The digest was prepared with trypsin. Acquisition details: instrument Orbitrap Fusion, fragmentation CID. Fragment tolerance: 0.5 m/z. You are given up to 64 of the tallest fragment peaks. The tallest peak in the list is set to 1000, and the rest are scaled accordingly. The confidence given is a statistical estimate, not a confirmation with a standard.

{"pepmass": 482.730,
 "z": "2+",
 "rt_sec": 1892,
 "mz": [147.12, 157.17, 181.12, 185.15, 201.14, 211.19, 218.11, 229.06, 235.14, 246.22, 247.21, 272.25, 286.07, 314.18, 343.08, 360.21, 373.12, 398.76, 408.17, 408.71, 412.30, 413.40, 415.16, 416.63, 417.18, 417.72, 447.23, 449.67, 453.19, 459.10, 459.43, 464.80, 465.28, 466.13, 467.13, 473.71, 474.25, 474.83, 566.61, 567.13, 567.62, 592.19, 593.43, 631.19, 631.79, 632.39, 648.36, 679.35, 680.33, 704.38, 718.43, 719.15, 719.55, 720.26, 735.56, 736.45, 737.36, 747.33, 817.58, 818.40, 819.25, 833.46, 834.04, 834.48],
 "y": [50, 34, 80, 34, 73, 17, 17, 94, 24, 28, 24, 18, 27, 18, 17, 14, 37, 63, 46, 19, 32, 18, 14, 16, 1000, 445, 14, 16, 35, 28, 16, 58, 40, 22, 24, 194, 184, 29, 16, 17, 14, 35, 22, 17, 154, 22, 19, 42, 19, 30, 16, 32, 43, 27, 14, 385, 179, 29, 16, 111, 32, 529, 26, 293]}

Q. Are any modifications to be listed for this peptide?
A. Yes, the peptide is modified: carbamidomethylation on C6.

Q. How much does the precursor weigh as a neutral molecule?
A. Result 963.445 Da; calc: (m/z − 1.00728) × 2.

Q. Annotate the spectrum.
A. 147.12 (y1), 246.22 (y4++), 679.35 (y6), 736.45 (y7), 833.46 (y8), 417.18 (y8++), 229.06 (b2), 286.07 (b3), 373.12 (b4), 747.33 (b7), 818.40 (b8), 473.71 (precursor-H2O++), 680.33 (y6 iso1), 737.36 (y7 iso1), 819.25 (b8 iso1)

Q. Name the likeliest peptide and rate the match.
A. MPGSTC(+57.02)LAK, probability 99%

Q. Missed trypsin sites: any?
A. Zero.